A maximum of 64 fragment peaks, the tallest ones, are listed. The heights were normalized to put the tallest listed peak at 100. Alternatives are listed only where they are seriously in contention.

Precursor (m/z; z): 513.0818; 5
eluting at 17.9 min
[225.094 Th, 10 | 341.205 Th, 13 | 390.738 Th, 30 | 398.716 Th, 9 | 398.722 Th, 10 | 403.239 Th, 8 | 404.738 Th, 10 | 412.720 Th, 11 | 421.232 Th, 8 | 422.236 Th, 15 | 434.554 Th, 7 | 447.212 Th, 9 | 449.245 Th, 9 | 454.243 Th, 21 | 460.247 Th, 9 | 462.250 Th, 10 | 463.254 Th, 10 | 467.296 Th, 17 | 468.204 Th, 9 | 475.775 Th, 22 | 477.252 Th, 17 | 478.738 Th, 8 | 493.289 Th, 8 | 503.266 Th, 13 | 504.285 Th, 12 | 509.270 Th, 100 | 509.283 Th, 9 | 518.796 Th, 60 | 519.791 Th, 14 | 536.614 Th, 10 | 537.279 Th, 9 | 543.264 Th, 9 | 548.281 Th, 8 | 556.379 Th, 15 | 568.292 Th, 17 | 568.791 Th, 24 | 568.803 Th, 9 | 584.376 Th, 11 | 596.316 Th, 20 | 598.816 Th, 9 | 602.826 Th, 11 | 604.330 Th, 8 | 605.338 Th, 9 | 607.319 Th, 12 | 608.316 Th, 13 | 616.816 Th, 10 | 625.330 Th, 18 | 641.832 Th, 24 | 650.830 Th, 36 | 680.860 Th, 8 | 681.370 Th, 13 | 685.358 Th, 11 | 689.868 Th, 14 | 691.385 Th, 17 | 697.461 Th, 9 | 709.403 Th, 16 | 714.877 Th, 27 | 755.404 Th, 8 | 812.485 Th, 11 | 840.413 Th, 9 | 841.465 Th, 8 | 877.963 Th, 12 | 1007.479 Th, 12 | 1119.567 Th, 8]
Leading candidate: SHKDKLVLDPKSKEDDRYLKF (0.99)
Modified residues: none
Formula: C115H185N31O35
Precursor mass error: +3.0 ppm
Explained intensity: 41%
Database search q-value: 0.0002
Order not shown by the fragments: S1-H2, K3-K5, L8-D9, D16-F21
Annotated peaks: 841.47 y6; 421.23 y6²⁺; 478.74 y7²⁺ +D; 543.26 y8²⁺ +E; 607.32 y9²⁺ +K; 650.83 y10²⁺ +S; 714.88 y11²⁺ +K; 509.27 y12³⁺ +P; 225.09 b2 +SH; 596.32 b5 +KDK; 709.40 b6 +L; 404.74 b7²⁺ +V; 518.80 b9²⁺ +LD; 412.72 y6-NH3²⁺; 641.83 y10-H2O²⁺; 691.39 b6-H2O; 509.28 internal HKDK; 548.28 internal DRYL

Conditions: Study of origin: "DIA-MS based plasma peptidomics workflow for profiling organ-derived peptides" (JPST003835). The sample derives from Mus musculus. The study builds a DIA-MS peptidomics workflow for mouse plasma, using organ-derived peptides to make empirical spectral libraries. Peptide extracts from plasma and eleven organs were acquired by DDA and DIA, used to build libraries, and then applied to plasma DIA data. The sample: material: kidney; extract: endogenous peptide extract. Peptides analyzed as is, no protease digest. Instrument for these spectra: timsTOF HT.